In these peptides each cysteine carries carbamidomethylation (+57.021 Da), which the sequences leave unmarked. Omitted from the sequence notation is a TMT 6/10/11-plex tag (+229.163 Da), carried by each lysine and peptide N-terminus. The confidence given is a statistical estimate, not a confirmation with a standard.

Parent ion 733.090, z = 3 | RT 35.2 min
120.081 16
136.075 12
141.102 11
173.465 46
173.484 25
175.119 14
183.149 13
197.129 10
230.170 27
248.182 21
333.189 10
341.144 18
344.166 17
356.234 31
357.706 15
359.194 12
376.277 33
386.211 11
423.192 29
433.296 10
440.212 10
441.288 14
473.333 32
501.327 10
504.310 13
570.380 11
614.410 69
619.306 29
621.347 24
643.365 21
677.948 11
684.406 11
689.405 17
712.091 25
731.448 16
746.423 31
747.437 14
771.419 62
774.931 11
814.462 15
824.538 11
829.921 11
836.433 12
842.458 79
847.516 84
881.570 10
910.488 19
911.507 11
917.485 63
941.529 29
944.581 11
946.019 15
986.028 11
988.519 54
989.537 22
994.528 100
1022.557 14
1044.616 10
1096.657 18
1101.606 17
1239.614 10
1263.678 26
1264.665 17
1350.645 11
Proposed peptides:
1) VATLPLGSGALAGNPFLVDR, 0.90
PTMs: only the fixed ones; Chemical formula: C97[13C]4H166N25[15N]O28; Monoisotopic mass: 2196.2469 Da; Share of listed intensity explained: 30%; Order not fixed by the main ion series: V1-T3, P5-L6, S8-A10, G13-N14, P15-D19
Explained peaks: 175.119: y1, 746.423: y6, 917.485: y8, 988.519: y9, 1101.606: y10, 501.327: b3, 614.410: b4, 824.538: b6, 881.570: b7, 1096.657: b10, 842.458: y7-H2O, 473.333: a3, 120.081: F immonium, 230.170: cleaved tag

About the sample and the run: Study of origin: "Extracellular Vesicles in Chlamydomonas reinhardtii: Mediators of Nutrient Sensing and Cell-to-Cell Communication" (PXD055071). Source species: Chlamydomonas reinhardtii. Conditions of this sample: material: extracellular vesicles from culture medium. The enzyme used for digestion was trypsin. Instrument used: Orbitrap Fusion. Fragmentation used: HCD.